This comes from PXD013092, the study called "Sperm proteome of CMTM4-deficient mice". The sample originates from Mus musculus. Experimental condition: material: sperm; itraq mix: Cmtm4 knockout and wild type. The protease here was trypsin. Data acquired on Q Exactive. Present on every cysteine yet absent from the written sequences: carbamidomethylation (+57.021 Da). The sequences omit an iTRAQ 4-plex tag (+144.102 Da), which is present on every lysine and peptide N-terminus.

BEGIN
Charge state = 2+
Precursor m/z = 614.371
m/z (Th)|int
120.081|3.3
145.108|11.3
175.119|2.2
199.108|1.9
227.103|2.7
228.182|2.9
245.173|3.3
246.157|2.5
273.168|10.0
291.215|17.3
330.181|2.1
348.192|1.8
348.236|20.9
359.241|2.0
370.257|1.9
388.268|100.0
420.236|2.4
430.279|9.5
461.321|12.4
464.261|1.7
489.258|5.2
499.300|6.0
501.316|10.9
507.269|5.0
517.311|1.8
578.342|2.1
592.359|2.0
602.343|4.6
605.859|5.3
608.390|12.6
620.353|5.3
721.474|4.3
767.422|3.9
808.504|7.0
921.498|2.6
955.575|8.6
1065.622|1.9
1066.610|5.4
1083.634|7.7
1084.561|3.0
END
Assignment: QFSLFLGK (confidence 0.99)
Calculated monoisotopic mass: 1226.7267 Da | Bonds covered: 7 of 7 | Species: Mus musculus | Observed mass: 1226.727 Da | Residues the ladder does not order: none
Fragment ions: 120.081 (imm(F)), 145.108 (cleaved tag), 245.173 (a1), 273.168 (b1), 291.215 (y1), 330.181 (int FSL-18), 348.192 (int FSL), 348.236 (y2), 420.236 (b2), 461.321 (y3), 489.258 (b3-18), 507.269 (b3), 592.359 (a4), 602.343 (b4-18), 605.859 (p-17(2+)), 608.390 (y4), 620.353 (b4), 721.474 (y5), 767.422 (b5), 808.504 (y6), 955.575 (y7)